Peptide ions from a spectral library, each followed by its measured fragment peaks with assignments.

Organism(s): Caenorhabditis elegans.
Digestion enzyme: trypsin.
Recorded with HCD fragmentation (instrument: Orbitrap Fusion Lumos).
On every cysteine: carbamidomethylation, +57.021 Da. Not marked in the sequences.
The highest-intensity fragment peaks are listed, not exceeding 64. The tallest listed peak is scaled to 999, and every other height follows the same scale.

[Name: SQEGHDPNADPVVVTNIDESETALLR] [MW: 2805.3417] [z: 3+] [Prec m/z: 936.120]
mz	INTENSITY	Ion
119.609	120
120.082	98
129.102	327
136.046	113
148.073	429
169.134	139	PV-CO internal
174.161	406
175.119	148	y(1)
185.095	142
195.454	123
197.130	226	PV internal
216.097	210	b(2)
227.358	142
246.877	130
254.861	131
263.200	145
268.199	145
296.200	199
297.956	131
299.175	146
474.999	163
526.212	195	b(10) 2+
574.740	383	b(11) 2+
624.278	423	b(12) 2+
654.245	340	b(6)
673.797	160	b(13) 2+
789.450	294	y(7)
918.488	428	y(8)
1033.516	999	y(9)
1034.542	254
1051.412	989	b(10)
1146.602	419	y(10)
1247.528	417	b(12)
1260.635	416	y(11)
1261.644	429	y(11) 13C
1346.577	277	b(13)
1361.702	712	y(12)
1460.772	315	y(13)
$$$$
Confidence: 99%

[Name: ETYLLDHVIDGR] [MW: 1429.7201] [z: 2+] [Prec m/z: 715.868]
mz	INTENSITY	Ion
120.081	153
129.103	316
136.076	416	imm. Y
147.114	132
167.247	75
175.120	199	y(1)
178.253	215
183.152	95
203.103	79	a(2)
204.135	102
211.145	203
213.088	272	b(2)-H2O
215.140	119
217.084	87
219.148	88
231.098	150	b(2)
232.142	830	y(2)
244.168	182
253.094	104	DH internal
291.168	288
294.184	156
312.194	339
347.172	208	y(3)
348.695	97	y(6) 2+
358.144	117
372.708	104
376.153	438	b(3)-H2O
388.255	133
394.165	360	b(3)
397.285	97
404.253	224
406.209	130	y(7) 2+
407.267	182
425.279	117
460.255	265	y(4)
461.249	106
462.753	175	y(8) 2+
466.309	102
489.240	168	b(4)-H2O
505.303	288
512.312	139
514.297	90
519.297	199	y(9) 2+
559.322	214	y(5)
600.829	204	y(10) 2+
618.382	97
645.360	180
651.356	116	y(11) 2+
684.340	89
696.384	724	y(6)
697.411	258
706.871	363	precursor-H2O 2+
743.409	175
782.520	202
786.304	87
811.412	999	y(7)
924.500	843	y(8)
1037.580	457	y(9)
1038.561	156
1138.697	123
1181.578	151	b(10)-H2O
1199.595	135	b(10)
1200.621	219
1231.547	113
$$$$
Confidence: 99%

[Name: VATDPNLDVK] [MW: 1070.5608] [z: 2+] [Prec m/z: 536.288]
mz	INTENSITY	Ion
129.102	64	y(1)-H2O
136.075	34
143.118	266	a(2)
147.113	76	y(1)
157.133	163
167.055	72
171.113	312	b(2)
173.092	41	AT internal
175.119	38
178.249	58
185.129	99
189.088	34	TD-CO internal
212.104	33	PN internal
217.083	72	TD internal
217.506	28
223.063	35
227.177	28
239.096	32
243.138	28
246.182	127	y(2)
254.150	35	b(3)-H2O
256.168	25
266.512	30
270.110	56
272.163	48	b(3)
274.192	31
299.062	442
310.177	37
339.206	31
343.199	129	y(6) 2+
359.028	65
360.152	29
361.211	78	y(3)
369.179	49	b(4)-H2O
415.038	179
433.051	28
440.215	215	DPNL internal
444.228	152
455.373	30
469.219	30
477.750	93	y(9)-H2O 2+
503.112	47
527.286	74	precursor-H2O 2+
539.285	66	PNLDV internal
588.328	37	y(5)
614.315	159
615.320	286
656.288	42
661.348	86
685.389	999	y(6)
755.354	59
783.430	53
790.397	45
800.416	152	y(7)
808.377	48	b(8)-H2O
815.437	39
826.407	42	b(8)
868.460	36
885.468	33
886.471	164
887.457	104
901.464	499	y(8)
954.484	53	y(9)-H2O
972.498	237	y(9)
$$$$
Confidence: 99%

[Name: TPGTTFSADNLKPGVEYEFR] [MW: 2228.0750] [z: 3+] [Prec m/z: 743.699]
mz	INTENSITY	Ion
129.102	201
136.076	66	imm. Y
147.113	52
155.082	32	PG internal
171.113	76	a(2)
171.150	52
175.119	45	y(1)
178.239	49
178.254	35
185.165	33
199.144	60
199.181	76
213.160	31
218.150	36
227.175	66
238.118	41	b(3)-H2O
256.131	55	b(3)
299.712	28
300.157	28
315.203	52
322.188	74	y(2)
339.168	41	b(4)-H2O
352.195	32
357.179	31	b(4)
402.272	31
480.753	41
498.742	56	y(8) 2+
545.259	34
559.303	58
562.796	40	y(9) 2+
573.267	30
587.793	35
614.291	30	y(4)
644.310	27
708.324	38
710.018	39	y(19) 3+
725.346	36	y(12)-NH3 2+
769.393	31	y(13) 2+
812.908	45	y(14) 2+
835.472	29
842.414	31	y(6)
873.409	45
878.406	43	b(9)
886.452	47	y(15) 2+
899.424	69	y(7)
900.456	33
923.424	32
936.960	57	y(16) 2+
949.500	75
960.495	154
996.481	999	y(8)
1004.476	34
1015.995	114	y(18) 2+
1020.541	39
1031.555	40
1087.519	40	b(11)-H2O
1114.597	32
1117.601	173
1124.573	60	y(9)
1146.556	80
1259.625	37
1260.641	47
1288.649	47
1304.615	54
$$$$
Confidence: 99%

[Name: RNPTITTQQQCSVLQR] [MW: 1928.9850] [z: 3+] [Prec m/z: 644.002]
mz	INTENSITY	Ion
114.470	54
114.868	53
116.888	69
128.369	78
143.956	69
159.522	68
167.705	76
169.688	71
175.119	151	y(1)
178.241	141
212.103	118	NP internal
271.152	112	b(2)
300.690	92
303.178	273	y(2)
332.022	93
368.156	113
374.711	263
383.714	147	b(7)-H2O 2+
384.218	150
416.263	444	y(3)
436.720	105
438.747	110
469.254	270	b(4)
500.755	146	y(8)-H2O 2+
515.332	126	y(4)
542.279	479
556.270	128
582.338	859	b(5)
602.366	524	y(5)
665.379	279	b(6)-H2O
683.386	513	b(6)
740.402	130
762.395	999	y(6)
766.424	113	b(7)-H2O
784.434	274	b(7)
826.458	155
852.348	151
873.424	160	y(7)-NH3
884.498	138	a(8)
890.452	686	y(7)
912.493	341	b(8)
1001.499	302
1018.515	638	y(8)
1027.446	167
1040.549	196	b(9)
1146.584	143
1773.960	105
$$$$
Confidence: 99%